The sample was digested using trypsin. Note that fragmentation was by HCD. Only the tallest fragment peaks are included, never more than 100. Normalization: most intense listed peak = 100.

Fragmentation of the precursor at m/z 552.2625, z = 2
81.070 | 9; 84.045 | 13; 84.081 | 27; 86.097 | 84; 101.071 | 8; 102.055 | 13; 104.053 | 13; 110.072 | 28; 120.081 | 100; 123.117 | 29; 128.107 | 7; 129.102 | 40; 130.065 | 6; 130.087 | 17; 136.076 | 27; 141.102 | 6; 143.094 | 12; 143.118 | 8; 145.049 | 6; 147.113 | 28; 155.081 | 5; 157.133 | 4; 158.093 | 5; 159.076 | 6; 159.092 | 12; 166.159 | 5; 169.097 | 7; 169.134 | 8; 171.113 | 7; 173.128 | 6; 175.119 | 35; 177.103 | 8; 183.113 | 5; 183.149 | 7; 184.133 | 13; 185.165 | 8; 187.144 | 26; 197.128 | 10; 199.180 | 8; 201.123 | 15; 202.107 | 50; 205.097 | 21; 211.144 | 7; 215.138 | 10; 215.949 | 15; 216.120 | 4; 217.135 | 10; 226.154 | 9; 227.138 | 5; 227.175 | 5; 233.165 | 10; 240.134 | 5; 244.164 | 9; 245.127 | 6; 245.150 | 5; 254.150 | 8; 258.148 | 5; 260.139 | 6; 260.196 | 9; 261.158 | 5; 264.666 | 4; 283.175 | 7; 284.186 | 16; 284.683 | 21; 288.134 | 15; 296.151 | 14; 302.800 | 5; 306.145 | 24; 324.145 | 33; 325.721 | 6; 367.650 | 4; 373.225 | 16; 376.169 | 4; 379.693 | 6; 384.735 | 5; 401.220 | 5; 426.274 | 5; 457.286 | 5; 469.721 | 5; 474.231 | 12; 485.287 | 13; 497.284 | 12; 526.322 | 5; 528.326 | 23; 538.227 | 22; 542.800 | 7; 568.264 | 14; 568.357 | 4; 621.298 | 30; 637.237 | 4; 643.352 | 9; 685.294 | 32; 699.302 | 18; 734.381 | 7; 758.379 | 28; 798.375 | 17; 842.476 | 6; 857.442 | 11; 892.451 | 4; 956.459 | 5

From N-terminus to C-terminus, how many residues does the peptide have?
9 amino acid residues.

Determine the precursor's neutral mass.
From (m/z − 1.00728) × 2 we get 1102.510 Da.

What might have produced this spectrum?
- FGTLFTM(+15.99)DR (very high)

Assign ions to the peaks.
m/z 175.119: y1
m/z 538.227: y4
m/z 685.294: y5
m/z 798.375: y6
m/z 956.459: y8
m/z 205.097: b2
m/z 306.145: b3
m/z 158.093: y1-17
m/z 474.231: y4-64
m/z 621.298: y5-64
m/z 734.381: y6-64
m/z 892.451: y8-64
m/z 469.721: y8-18^2
m/z 288.134: b3-18
m/z 401.220: b4-18
m/z 177.103: a2
m/z 86.097: Imm-L/I
m/z 104.053: Imm-M
m/z 120.081: Imm-F

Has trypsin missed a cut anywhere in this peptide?
Count: 0.

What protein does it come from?
Transforming growth factor-beta-induced protein ig-h3 (Tgfbi, P82198), residues 488 to 496.